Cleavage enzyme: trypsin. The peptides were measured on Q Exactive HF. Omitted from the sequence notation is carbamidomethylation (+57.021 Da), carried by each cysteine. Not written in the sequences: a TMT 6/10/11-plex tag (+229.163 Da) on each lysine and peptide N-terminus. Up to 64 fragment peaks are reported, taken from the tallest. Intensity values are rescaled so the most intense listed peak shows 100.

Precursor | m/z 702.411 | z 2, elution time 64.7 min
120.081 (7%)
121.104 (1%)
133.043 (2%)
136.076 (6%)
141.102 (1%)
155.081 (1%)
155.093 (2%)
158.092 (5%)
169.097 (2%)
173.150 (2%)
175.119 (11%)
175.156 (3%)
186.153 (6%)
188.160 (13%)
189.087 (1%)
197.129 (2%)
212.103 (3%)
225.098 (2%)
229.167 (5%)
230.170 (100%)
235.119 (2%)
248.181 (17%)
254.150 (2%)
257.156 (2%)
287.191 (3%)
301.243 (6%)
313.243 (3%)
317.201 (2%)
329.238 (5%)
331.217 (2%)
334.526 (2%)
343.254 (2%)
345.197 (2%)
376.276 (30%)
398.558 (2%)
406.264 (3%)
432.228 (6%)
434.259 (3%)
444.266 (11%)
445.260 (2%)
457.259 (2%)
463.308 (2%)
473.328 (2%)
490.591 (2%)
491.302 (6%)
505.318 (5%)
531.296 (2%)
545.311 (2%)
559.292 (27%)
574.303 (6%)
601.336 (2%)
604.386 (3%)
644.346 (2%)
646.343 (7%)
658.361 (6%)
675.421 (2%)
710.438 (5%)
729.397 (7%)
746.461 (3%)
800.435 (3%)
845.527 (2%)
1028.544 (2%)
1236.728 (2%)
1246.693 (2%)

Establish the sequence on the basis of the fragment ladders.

Precursor (2+) at m/z 702.411: neutral mass 1402.807 Da.

y series, C-terminal end first, starting from the mass of water plus a proton (19.018):
y1 376.276: +357.258 = K(+229.16)
y2 491.302: +115.026 = D
y3 604.386: +113.084 = L/I
y4 675.421: +71.035 = A
y5 746.461: +71.040 = A
y6 845.527: +99.066 = V
Gap from the last y ion to MH+: 558.29 = an unread stretch

b-ion series, N-terminus onward, starting at 1.007 (a proton):
b1 329.238: +328.231 = V with the terminal +229.16
b2 444.266: +115.028 = D
b3 559.292: +115.026 = D
b4 658.361: +99.069 = V
b5 729.397: +71.036 = A
b6 800.435: +71.038 = A
b8 1028.544: +228.109 = a gap, perhaps D + L/I, or E + V, or M + P
Gap from the last b ion to MH+ - H2O: 357.26 = K(+229.16)

Answer: the peptide is VDDVAALDK, with calculated mass 1402.807 Da. These steps cannot tell L from I.

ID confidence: almost certain, 99%
Peak labels:
ion	m/z
cleaved tag	230.170
a1	301.243
b1	329.238
y1	376.276
b2	444.266
y2	491.302
a3	531.296
b3	559.292
y3	604.386
b4	658.361
y4	675.421
b5	729.397
y5	746.461
b6	800.435
y6	845.527
b8	1028.544